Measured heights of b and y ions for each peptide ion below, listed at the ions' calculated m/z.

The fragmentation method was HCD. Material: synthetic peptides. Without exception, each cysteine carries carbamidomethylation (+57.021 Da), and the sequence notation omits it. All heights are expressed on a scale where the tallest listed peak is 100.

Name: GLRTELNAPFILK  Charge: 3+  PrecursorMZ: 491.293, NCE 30
147.113, 19.0 (y1)
171.113, 2.0 (b2)
187.144, 2.0 (y3^2)
260.197, 21.0 (y2)
279.156, 2.0 (b5^2)
309.205, 47.0 (y5^2)
327.214, 3.0 (b3)
335.698, 5.0 (b6^2)
373.281, 17.0 (y3)
392.719, 5.0 (b7^2)
428.238, 9.0 (b8^2)
520.349, 32.0 (y4)
522.808, 2.0 (y9^2)
557.304, 65.0 (b5)
617.402, 100.0 (y5)
651.382, 3.0 (y11^2)
670.388, 35.0 (b6)
688.439, 27.0 (y6)
784.431, 50.0 (b7)
802.482, 27.0 (y7)
855.468, 17.0 (b8)

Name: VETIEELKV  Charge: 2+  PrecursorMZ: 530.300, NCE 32
118.086, 7.0 (y1)
229.118, 86.0 (b2)
246.181, 42.0 (y2)
330.166, 20.0 (b3)
359.265, 23.0 (y3)
365.721, 2.0 (y6^2)
443.250, 2.0 (b4)
471.761, 2.0 (b8^2)
488.308, 15.0 (y4)
572.293, 1.0 (b5)
617.350, 42.0 (y5)
701.335, 2.0 (b6)
730.435, 23.0 (y6)
831.482, 100.0 (y7)
942.514, 14.0 (b8)
960.525, 35.0 (y8)

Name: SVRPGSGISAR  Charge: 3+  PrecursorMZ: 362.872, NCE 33
175.119, 59.0 (y1)
187.108, 5.0 (b2)
246.156, 12.0 (y2)
333.188, 100.0 (y3)
343.209, 16.0 (b3)
372.704, 3.0 (y8^2)
421.230, 2.0 (b9^2)
446.272, 9.0 (y4)
450.754, 33.0 (y9^2)
497.283, 12.0 (b5)
500.288, 9.0 (y10^2)
503.294, 14.0 (y5)
584.315, 7.0 (b6)
590.326, 4.0 (y6)
641.337, 52.0 (b7)
647.347, 8.0 (y7)
744.400, 10.0 (y8)

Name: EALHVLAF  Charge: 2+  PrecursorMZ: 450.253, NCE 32
166.086, 100.0 (y1)
237.123, 20.0 (y2)
451.230, 26.0 (b4)
550.298, 24.0 (b5)
663.382, 14.0 (b6)
734.420, 5.0 (b7)

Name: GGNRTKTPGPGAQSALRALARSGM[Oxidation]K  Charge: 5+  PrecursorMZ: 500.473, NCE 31
115.050, 2.0 (b2)
147.113, 23.0 (y1)
307.672, 5.0 (b6^2)
358.196, 80.0 (b7^2)
385.194, 7.0 (b4)
406.722, 7.0 (b8^2)
435.233, 13.0 (b9^2)
468.930, 3.0 (y13^3)
483.759, 2.0 (b10^2)
486.242, 11.0 (b5)
492.609, 4.0 (y14^3)
511.616, 12.0 (y15^3)
543.967, 100.0 (y16^3)
547.789, 4.0 (b12^2)
562.974, 48.0 (y17^3)
595.325, 61.0 (y18^3)
614.337, 49.0 (b6)
638.861, 12.0 (y12^2)
702.891, 12.0 (y13^2)
715.385, 29.0 (b7)
738.409, 7.0 (y14^2)
766.920, 27.0 (y15^2)
815.446, 8.0 (y16^2)
843.957, 14.0 (y17^2)
869.459, 5.0 (b9)

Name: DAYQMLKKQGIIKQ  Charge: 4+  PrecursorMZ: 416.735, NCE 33
147.076, 100.0 (y1)
187.071, 28.8 (b2)
275.171, 47.0 (y2)
350.135, 3.0 (b3)
388.255, 21.2 (y3)
396.250, 9.1 (y10^3)
407.761, 4.5 (y7^2)
438.936, 4.5 (y11^3)
471.808, 21.2 (y8^2)
493.290, 18.2 (y12^3)
501.340, 3.0 (y4)
528.350, 28.8 (y9^2)
558.361, 13.6 (y5)
593.871, 62.1 (y10^2)
657.900, 12.1 (y11^2)
686.420, 6.1 (y6)
814.515, 10.6 (y7)
942.609, 3.0 (y8)

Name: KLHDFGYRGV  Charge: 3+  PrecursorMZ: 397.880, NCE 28
118.086, 1.0 (y1)
175.108, 1.0 (y2)
190.126, 2.0 (b3^2)
247.640, 11.0 (y4^2)
276.150, 2.0 (y5^2)
321.174, 2.0 (b5^2)
331.209, 8.0 (y3)
349.685, 5.0 (y6^2)
379.245, 4.0 (b3)
475.728, 18.0 (y8^2)
494.272, 35.0 (y4)
532.270, 15.0 (y9^2)
551.294, 100.0 (y5)
698.362, 29.0 (y6)
813.389, 17.0 (y7)